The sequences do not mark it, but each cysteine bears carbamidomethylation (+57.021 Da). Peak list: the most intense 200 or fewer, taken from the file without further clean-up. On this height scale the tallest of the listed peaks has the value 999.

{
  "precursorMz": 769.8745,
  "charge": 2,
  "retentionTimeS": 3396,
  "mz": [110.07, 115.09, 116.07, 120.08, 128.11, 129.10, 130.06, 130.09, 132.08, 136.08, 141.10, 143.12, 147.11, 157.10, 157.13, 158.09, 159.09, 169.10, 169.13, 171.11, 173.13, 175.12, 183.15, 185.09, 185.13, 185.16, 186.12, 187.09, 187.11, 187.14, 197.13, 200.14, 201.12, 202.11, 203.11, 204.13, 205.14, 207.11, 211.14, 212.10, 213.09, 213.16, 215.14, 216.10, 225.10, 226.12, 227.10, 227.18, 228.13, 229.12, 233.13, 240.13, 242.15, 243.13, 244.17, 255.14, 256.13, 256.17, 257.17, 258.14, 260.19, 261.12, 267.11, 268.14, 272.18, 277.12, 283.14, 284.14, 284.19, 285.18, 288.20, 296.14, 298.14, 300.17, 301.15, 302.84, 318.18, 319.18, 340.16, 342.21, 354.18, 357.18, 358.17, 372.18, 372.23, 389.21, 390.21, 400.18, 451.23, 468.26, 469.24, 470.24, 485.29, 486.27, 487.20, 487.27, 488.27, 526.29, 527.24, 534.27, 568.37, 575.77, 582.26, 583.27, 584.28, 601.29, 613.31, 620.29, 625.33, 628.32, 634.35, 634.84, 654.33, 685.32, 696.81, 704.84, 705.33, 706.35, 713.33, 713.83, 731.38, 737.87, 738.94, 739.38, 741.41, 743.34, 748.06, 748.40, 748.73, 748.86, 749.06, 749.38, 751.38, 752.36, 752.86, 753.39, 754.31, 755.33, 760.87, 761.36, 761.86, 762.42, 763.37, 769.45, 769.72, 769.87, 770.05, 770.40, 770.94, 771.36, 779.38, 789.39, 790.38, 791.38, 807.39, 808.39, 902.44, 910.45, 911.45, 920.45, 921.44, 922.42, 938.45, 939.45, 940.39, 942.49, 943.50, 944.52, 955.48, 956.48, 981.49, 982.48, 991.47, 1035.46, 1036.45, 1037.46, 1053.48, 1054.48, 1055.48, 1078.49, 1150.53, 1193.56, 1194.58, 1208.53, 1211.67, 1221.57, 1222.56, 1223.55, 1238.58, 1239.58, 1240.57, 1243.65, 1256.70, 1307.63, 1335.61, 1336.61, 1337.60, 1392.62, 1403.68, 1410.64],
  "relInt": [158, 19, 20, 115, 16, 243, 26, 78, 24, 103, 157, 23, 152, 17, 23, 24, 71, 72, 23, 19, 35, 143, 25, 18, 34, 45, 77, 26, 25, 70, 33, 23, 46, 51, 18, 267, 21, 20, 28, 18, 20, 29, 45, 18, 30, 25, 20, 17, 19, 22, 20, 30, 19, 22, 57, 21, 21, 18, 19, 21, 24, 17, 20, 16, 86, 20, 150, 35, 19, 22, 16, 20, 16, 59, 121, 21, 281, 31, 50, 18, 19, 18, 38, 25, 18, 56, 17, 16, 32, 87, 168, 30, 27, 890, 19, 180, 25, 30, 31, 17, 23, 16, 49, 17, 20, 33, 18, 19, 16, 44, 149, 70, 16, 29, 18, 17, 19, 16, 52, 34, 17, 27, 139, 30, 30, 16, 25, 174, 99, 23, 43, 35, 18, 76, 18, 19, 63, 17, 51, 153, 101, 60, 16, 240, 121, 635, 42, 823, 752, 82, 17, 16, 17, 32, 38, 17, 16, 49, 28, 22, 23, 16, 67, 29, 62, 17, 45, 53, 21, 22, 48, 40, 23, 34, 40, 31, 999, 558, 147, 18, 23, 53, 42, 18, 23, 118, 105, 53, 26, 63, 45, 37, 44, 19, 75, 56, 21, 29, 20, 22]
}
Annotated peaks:
imm. F	120.08
y1-H2O	129.10
y1-NH3	130.09
imm. Y	136.08
internal PA-CO	141.10
y1	147.11
imm. W	159.09
internal PA	169.10
internal DP-CO	185.09
y2-H2O	186.12
y2-NH3	187.11
y2	204.13
y2+i	205.14
internal DP	213.09
a2	272.18
internal PAN	283.14
b2	300.17
y6^2	301.15
y3	318.18
y3+i	319.18
internal PANG	340.16
y4-NH3	372.18
y4	389.21
y5-NH3	469.24
y5-NH3+i	470.24
y5	486.27
y5+i	487.27
y5+2i	488.27
b8^2	527.24
y9^2	534.27
b9^2	575.77
internal DRYF	582.26
internal DRYF+i	583.27
y6	601.29
y11^2	620.29
b5	628.32
b12^2	696.81
y12^2	713.33
parent-H2O^2	760.87
parent-NH3^2	761.36
parent-NH3^2+i	761.86
parent^2	769.87
b6	791.38
a7	910.45
a7+i	911.45
b7	938.45
b8-H2O	1035.46
b8-NH3	1036.45
b8-NH3+i	1037.46
b8	1053.48
b8+i	1054.48
b8+2i	1055.48
b9	1150.53
b10	1221.57
y11	1239.58
b11	1335.61
b11+i	1336.61
Top candidate: LWGDRYFDPANGK
Assignment confidence: very strong, 99%
Alternatives: none
Formula: C71H99N19O20
Precursor error: +2.0 ppm
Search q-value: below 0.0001
Protein's organism: Mus musculus
Neutral mass: 1537.734 Da
Order not fixed by the main ion series: G3-D4

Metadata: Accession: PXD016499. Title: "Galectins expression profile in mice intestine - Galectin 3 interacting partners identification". The biological source of the sample is Mus musculus. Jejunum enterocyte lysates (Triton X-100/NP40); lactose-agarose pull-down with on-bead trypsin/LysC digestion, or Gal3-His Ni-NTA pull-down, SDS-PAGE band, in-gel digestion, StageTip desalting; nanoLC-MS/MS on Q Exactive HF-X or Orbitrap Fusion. Conditions of this sample: strain: C57BL/6; material: jejunum enterocytes. Proteolysis: trypsin. Fragmented by HCD.